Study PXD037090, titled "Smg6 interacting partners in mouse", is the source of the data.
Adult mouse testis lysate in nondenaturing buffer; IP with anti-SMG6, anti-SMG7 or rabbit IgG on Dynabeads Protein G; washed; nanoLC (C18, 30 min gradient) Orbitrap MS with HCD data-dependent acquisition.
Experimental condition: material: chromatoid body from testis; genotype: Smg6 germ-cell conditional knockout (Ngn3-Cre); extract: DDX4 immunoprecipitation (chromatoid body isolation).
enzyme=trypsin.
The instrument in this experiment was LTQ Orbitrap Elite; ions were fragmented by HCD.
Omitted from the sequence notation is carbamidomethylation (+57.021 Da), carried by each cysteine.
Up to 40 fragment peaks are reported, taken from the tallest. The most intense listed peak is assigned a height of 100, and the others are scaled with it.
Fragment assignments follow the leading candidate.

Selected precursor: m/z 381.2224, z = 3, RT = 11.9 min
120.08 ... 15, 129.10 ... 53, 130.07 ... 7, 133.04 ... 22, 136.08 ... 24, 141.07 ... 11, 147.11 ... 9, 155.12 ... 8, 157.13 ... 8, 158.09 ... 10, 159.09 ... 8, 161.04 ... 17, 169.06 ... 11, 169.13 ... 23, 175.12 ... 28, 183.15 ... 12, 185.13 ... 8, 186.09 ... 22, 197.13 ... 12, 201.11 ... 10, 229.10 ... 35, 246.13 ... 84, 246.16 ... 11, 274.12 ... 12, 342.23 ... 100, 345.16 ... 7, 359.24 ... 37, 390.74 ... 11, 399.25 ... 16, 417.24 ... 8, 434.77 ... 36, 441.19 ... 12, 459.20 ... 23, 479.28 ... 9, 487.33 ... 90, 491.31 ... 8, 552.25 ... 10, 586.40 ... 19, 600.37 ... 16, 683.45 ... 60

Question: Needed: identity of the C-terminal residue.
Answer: Arginine (R)

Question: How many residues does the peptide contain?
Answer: The peptide is 10 residues long.

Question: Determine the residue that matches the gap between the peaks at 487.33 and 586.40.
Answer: Delta = 99.07; match: valine (V) (residue mass 99.07).

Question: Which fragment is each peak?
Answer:
* 133.04 = a1
* 157.13 = int IA-CO
* 158.09 = y1-NH3
* 169.13 = int PV-CO
* 175.12 = y1
* 185.13 = int IA
* 186.09 = int AN
* 197.13 = int PV
* 246.13 = a2
* 246.16 = y2
* 274.12 = b2
* 342.23 = y6^2
* 345.16 = b3
* 359.24 = y3
* 390.74 = y7-NH3^2
* 399.25 = y7^2
* 434.77 = y8^2
* 441.19 = b4-H2O
* 459.20 = b4
* 487.33 = y4
* 491.31 = y9^2
* 586.40 = y5
* 683.45 = y6

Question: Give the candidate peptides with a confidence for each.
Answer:
#1 CIANPVKLAR | secure

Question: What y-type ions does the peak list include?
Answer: y1, y2, y3, y4, y5, y6, y7, y8 and y9.

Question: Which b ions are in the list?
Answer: b2, b3 and b4.